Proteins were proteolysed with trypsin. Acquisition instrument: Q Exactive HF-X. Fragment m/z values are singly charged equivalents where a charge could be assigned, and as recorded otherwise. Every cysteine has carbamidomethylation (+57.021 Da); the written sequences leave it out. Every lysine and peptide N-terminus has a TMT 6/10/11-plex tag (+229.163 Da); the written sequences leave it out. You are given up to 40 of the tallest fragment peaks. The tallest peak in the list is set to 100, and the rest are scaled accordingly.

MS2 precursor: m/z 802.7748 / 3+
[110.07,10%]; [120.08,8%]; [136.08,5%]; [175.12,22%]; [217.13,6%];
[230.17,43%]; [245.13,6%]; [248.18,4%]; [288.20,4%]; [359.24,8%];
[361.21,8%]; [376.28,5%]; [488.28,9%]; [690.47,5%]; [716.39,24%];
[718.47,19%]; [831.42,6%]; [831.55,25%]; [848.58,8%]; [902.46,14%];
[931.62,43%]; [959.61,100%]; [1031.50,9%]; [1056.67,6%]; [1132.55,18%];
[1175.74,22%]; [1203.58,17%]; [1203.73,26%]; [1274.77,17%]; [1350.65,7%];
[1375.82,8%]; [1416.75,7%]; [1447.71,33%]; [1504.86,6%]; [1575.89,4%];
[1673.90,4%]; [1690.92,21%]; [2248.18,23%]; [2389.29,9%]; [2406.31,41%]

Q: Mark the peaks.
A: Imm-F 120.08 | y1 175.12 | internal-PF-CO 217.13 | cleaved tag 230.17 | internal-PF 245.13 | y2 288.20 | y3 359.24 | b1 361.21 | y4 488.28 | a2 690.47 | y6 716.39 | b2 718.47 | y7 831.42 | b3 831.55 | y8 902.46 | a4 931.62 | b4 959.61 | y9 1031.50 | b5 1056.67 | y10 1132.55 | a6 1175.74 | y11 1203.58 | b6 1203.73 | b7 1274.77 | y12 1350.65 | b8 1375.82 | y13 1447.71 | b9 1504.86 | b10 1575.89 | b11-NH3 1673.90 | b11 1690.92 | precursor 2406.31

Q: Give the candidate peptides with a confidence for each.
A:
  MKLQPFATEADVEEALR - 0.99

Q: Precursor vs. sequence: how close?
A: The calculated m/z is 802.7750, so the error is -0.2 ppm.

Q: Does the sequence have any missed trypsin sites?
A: The sequence shows 1: after K2.